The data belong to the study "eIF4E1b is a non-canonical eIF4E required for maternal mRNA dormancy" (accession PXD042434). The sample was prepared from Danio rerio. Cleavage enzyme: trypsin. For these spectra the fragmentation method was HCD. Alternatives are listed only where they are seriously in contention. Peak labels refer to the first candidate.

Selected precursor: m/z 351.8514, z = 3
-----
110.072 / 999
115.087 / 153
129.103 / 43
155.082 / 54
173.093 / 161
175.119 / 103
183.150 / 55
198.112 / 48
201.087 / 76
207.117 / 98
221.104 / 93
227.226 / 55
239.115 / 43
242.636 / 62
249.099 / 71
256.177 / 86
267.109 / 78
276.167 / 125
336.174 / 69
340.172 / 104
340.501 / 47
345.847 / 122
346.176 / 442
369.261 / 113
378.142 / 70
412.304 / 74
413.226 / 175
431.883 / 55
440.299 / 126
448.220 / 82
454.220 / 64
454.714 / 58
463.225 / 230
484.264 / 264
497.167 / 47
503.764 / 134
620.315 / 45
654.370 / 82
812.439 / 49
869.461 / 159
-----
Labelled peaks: 256.18 is b2, 369.26 is b3, 440.30 is b4, 454.22 is b9^2, 129.10 is y1-H2O, 497.17 is y5-H2O, 412.30 is a4, 345.85 is parent-H2O^3, 346.18 is parent-NH3^3
Top hit: RVLAVEGSGK, carrying a calcium ion in place of two protons (+37.947 Da) at an undetermined site, 0.40
Measured neutral mass: 1052.532 Da